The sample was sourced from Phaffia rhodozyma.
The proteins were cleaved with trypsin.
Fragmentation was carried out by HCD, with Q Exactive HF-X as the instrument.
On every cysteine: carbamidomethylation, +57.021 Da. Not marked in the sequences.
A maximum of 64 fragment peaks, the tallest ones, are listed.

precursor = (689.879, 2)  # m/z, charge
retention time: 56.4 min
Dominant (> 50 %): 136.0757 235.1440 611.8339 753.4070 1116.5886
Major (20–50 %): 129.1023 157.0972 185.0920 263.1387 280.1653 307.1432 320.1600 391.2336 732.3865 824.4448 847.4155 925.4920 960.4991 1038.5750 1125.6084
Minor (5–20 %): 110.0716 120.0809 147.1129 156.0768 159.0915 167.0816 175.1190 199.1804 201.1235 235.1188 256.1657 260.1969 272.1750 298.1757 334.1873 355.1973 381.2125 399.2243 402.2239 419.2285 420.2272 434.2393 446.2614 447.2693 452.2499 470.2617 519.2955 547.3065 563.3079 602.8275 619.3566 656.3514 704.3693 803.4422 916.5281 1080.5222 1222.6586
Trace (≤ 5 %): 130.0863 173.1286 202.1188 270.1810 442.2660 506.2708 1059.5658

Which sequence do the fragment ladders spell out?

The neutral mass of the precursor (m/z 689.879, 2+) is 1377.743 Da.

y ladder, read from the C-terminal end, beginning with water plus a proton (19.018):
y1 147.1129: +128.0951 = K
y2 307.1432: +160.0303 = C(+57.02)
y3 420.2272: +113.0840 = L/I
y4 519.2955: +99.0683 = V
y5 656.3514: +137.0559 = H
y6 753.4070: +97.0556 = P
y7 824.4448: +71.0378 = A
y8 925.4920: +101.0472 = T
y9 1038.5750: +113.0830 = L/I
y10 1125.6084: +87.0334 = S
y11 1222.6586: +97.0502 = P
MH+ minus the last y ion: 156.09 = a gap that may be R, or G + V (this step gives no order)

Result: (156.09 Da)PSLTAPHVLCK, incomplete where a mass is shown. Each L may be isoleucine.

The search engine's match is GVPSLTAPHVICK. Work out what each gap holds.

156.09 = GV (calculated 156.090)
Peptide mass: 1377.744 Da (calculated).

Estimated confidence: 0.99
Peak assignments: [(611.8339, "y11(2+)"), (753.4070, "y6"), (925.4920, "y8"), (129.1023, "a2"), (824.4448, "y7"), (280.1653, "internal-PSL-H2O"), (307.1432, "y2"), (157.0972, "b2"), (1125.6084, "y10"), (1038.5750, "y9"), (420.2272, "y3"), (298.1757, "internal-PSL"), (1222.6586, "y11"), (602.8275, "y11-H2O(2+)"), (147.1129, "y1"), (519.2955, "y4"), (470.2617, "internal-PSLTA"), (563.3079, "y10(2+)"), (399.2243, "internal-PSLT"), (656.3514, "y5"), (110.0716, "immonium H"), (447.2693, "internal-PHVI"), (334.1873, "internal-PHV"), (130.0863, "y1-NH3")]
Further peaks fit a co-eluting peptide: YVGVIDGQTGEIK [z=2] - y2 260.1969, b2 263.1387, b3 320.1600, b4 419.2285, y4 446.2614, y5 547.3065, y7 732.3865, y8 847.4155, y9 960.4991, y10 1059.5658, y11 1116.5886